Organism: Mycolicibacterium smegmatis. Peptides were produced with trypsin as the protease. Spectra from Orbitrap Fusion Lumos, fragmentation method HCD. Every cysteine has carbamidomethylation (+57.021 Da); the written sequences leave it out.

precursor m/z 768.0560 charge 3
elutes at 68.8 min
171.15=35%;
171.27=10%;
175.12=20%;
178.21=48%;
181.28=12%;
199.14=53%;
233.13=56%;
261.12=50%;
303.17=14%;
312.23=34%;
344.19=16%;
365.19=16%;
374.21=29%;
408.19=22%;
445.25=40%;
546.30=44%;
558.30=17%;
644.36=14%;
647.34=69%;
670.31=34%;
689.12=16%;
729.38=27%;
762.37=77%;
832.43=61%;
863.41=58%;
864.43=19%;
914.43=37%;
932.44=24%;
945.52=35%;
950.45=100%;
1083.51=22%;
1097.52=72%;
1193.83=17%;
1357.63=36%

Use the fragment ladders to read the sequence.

The precursor is at m/z 768.0560, its charge is 3+, and its neutral mass is 2301.146 Da.

y fragments, read from the C-terminus, starting with one water and one proton (19.018):
y1 175.12: +156.10 = R
y2 303.17: +128.05 = Q
y3 374.21: +71.04 = A
y4 445.25: +71.04 = A
y5 546.30: +101.05 = T
y6 647.34: +101.04 = T
y7 762.37: +115.03 = D
y8 863.41: +101.04 = T
y9 950.45: +87.04 = S
y10 1097.52: +147.07 = F
y12 1357.63: +260.11 = perhaps L/I + M(+15.99), or P + Y (order unknown)
From the last y ion up to MH+: 944.52 = an unresolved gap

b series, N-terminal end first, starting from the mass of a proton (1.007):
b2 199.14: +198.13 = a gap consistent with V + V
b3 312.23: +113.09 = L/I
b? 832.43: +520.20 = an unresolved gap
b? 945.52: +113.09 = L/I

The steps fix [198.13]L[520.20]L[260.11]FSTDTTAAQR, where a mass stands for residues that they leave open. Any L could be I.

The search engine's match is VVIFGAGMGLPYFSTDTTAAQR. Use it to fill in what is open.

The gap of 198.13 is VV, calculated 198.137.
The gap of 520.20 is FGAGMG, calculated 520.210.
The gap of 260.11 is PY, calculated 260.116.
Its calculated mass is 2301.146 Da, and the precursor gives 2301.146.

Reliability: very strong
Peak assignments:
ion	m/z
y1	175.12
y2	303.17
y3	374.21
y4	445.25
y5	546.30
y6	647.34
y7	762.37
y8	863.41
y9	950.45
y10	1097.52
y12	1357.63
b2	199.14
b3	312.23
b9	832.43
b10	945.52
y9-H2O	932.44
y12-H2O^2	670.31
a2	171.15
PY-CO internal	233.13
PY internal	261.12
PYF internal	408.19